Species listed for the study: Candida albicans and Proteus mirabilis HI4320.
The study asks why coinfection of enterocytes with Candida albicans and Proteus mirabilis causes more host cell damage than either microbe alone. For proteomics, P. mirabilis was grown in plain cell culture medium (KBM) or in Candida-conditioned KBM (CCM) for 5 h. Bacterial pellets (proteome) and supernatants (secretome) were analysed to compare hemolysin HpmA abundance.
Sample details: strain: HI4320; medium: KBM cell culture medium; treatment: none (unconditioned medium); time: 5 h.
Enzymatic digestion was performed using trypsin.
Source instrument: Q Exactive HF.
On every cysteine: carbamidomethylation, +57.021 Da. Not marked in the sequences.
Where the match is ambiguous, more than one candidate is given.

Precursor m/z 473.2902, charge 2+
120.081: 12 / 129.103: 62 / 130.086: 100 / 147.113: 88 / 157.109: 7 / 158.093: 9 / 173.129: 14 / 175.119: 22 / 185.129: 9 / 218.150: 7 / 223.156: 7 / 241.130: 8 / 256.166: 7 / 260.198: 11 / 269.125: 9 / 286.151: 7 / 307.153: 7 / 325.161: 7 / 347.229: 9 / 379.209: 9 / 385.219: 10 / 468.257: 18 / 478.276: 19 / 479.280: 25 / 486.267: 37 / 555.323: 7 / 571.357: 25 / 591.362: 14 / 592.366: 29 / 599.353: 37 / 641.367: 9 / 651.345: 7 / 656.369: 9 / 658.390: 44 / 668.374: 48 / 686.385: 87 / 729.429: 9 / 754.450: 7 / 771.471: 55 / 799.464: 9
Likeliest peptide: REVTLSIK
Est. probability: 99%
Modified residues: none
Mass error: +0.4 ppm
Matched intensity: 72%
Source protein: Small ribosomal subunit protein uS13 (rpsM, B4F1K6)
Protein positions: 71-78
Organism: Proteus mirabilis
Measured neutral mass: 944.566 Da
Order not fixed by the main ion series: R1-E2
Explained peaks:
- y1-18, 129.10
- y1-17, 130.09
- y1, 147.11
- y2, 260.20
- b2-17, 269.13
- b2, 286.15
- y3, 347.23
- b3, 385.22
- b4-18, 468.26
- b4, 486.27
- a5, 571.36
- b5, 599.35
- a6, 658.39
- b6-18, 668.37
- b6, 686.39
- a7, 771.47
- b7, 799.46